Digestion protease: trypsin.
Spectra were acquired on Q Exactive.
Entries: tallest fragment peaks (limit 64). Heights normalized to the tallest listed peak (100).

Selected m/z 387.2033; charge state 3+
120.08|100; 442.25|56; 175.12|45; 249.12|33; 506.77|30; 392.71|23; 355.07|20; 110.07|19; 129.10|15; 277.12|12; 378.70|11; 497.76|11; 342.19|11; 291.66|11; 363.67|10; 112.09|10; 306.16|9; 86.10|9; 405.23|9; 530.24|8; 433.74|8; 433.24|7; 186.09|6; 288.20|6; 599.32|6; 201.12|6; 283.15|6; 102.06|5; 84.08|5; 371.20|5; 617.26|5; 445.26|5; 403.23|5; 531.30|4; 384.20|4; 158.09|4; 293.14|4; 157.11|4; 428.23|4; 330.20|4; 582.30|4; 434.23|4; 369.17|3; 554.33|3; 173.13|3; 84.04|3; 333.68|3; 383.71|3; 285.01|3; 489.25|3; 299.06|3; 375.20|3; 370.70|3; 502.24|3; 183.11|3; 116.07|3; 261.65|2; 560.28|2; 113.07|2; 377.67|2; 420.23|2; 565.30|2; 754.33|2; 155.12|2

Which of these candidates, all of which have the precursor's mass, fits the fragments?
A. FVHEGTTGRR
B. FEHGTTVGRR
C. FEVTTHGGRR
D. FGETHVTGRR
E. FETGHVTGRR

C = FEVTTHGGRR.

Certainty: 99%
Marked peaks: {"84.04": "imm. E-H2O", "102.06": "imm. E", "110.07": "imm. H", "112.09": "imm. R-NH3", "120.08": "imm. F", "157.11": "y(1)-H2O", "158.09": "y(1)-NH3", "173.13": "int VT-CO", "175.12": "y(1)", "183.11": "int VT-H2O", "201.12": "int VT", "249.12": "a(2)", "277.12": "b(2)", "283.15": "y(5)-NH3^2", "291.66": "y(5)^2", "333.68": "y(6)-NH3^2", "342.19": "y(6)^2", "383.71": "y(7)-H2O^2", "384.20": "y(7)-NH3^2", "392.71": "y(7)^2", "428.23": "y(4)-NH3", "433.24": "y(8)-H2O^2", "433.74": "y(8)-H2O^2 13C", "442.25": "y(8)^2", "445.26": "y(4)", "497.76": "y(9)-H2O^2", "506.77": "y(9)^2", "560.28": "b(5)-H2O", "565.30": "y(5)-NH3"}